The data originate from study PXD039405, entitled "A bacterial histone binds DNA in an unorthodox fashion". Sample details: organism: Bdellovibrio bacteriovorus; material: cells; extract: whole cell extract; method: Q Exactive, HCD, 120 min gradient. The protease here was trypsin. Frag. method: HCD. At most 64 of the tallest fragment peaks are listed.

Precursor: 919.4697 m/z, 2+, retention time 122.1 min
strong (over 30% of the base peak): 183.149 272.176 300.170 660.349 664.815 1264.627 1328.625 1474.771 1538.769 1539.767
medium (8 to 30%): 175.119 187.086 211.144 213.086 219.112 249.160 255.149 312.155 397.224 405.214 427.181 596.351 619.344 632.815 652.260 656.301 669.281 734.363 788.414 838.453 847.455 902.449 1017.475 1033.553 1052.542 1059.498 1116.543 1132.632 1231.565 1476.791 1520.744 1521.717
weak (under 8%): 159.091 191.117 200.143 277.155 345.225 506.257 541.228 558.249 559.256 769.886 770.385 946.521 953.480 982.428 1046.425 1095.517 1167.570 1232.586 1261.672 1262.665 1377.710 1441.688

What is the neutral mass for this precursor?
It is 1836.925 Da, since (m/z − 1.00728) × 2 gives that value.

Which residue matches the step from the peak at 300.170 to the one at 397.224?
The observed gap, 97.054, agrees with the residue mass of proline (P), 97.053.

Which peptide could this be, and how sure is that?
{"WIPIPDVDNQPAM(ox)GLR": "99%"}

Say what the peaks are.
m/z 159.091: W immonium
m/z 175.119: y1
m/z 183.149: internal IP-CO
m/z 211.144: internal IP
m/z 213.086: internal PD
m/z 272.176: a2
m/z 300.170: b2
m/z 312.155: internal PDV
m/z 345.225: y3
m/z 397.224: b3
m/z 427.181: internal PDVD
m/z 541.228: internal PDVDN
m/z 596.351: y6-CH4SO
m/z 632.815: y12-CH4SO++
m/z 656.301: y12-NH3++
m/z 660.349: y6
m/z 664.815: y12++
m/z 669.281: internal PDVDNQ
m/z 769.886: y14++
m/z 770.385: y14++ 13C
m/z 788.414: y7
m/z 838.453: y8-CH4SO
m/z 902.449: y8
m/z 953.480: y9-CH4SO
m/z 1017.475: y9
m/z 1052.542: y10-CH4SO
m/z 1116.543: y10
m/z 1167.570: y11-CH4SO
m/z 1231.565: y11
m/z 1264.627: y12-CH4SO
m/z 1328.625: y12
m/z 1377.710: y13-CH4SO
m/z 1474.771: y14-CH4SO
m/z 1520.744: y14-H2O
m/z 1538.769: y14
m/z 1539.767: y14 13C

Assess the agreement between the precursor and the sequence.
Theoretical m/z 919.4669; mass error +3.0 ppm.

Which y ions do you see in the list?
y1, y3, y6, y7, y8, y9, y10, y11, y12 and y14.